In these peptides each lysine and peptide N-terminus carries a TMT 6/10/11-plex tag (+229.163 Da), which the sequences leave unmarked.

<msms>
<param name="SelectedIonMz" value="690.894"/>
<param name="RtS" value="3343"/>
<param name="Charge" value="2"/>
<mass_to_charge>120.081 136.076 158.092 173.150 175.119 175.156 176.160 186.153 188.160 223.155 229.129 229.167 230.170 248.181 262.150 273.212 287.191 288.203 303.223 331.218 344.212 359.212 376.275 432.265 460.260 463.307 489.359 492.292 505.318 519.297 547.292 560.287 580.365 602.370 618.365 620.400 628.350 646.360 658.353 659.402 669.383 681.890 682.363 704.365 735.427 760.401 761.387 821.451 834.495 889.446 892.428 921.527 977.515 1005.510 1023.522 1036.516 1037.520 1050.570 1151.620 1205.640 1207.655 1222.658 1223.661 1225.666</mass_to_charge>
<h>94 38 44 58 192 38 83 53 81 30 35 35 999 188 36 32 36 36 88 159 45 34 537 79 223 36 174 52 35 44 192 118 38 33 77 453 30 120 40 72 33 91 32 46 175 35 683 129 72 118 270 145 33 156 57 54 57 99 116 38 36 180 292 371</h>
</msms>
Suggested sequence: TESVDMLK
Certainty: confident
Alternatives: none close
PTMs: only the fixed ones; Calculated mass: 1379.7736 Da
Peak identities: tag ion at 230.170, a1 at 303.223, b1 at 331.218, y4-H2O²⁺ at 359.212, y1 at 376.275, a2 at 432.265, b2 at 460.260, y2 at 489.359, a3 at 519.297, b3 at 547.292, a4 at 618.365, y3 at 620.400, b4-H2O at 628.350, b4 at 646.360, precursor-H2O²⁺ at 681.890, y4 at 735.427, b5 at 761.387, y5 at 834.495, b6 at 892.428, y6 at 921.527, a7 at 977.515, b7 at 1005.510, y7 at 1050.570
Another precursor seems to contribute: NTDISEFVAR, 2+, precursor 690.87. Ions: y1 at 175.119, y4 at 492.292, b3 at 560.287, b5 at 760.401, y7 at 821.451, b6 at 889.446, b7 at 1036.516, y9 at 1037.520

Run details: This sample is of Drosophila melanogaster origin. Experimental condition: run type: fraction series; strain: w1118; material: thorax (skeletal muscle), male; mixed conditions: age 1 week and 8 weeks; fraction: 12. Digestion of the proteins employed trypsin. The fragmentation method was HCD, and the measurements were made on Orbitrap Fusion.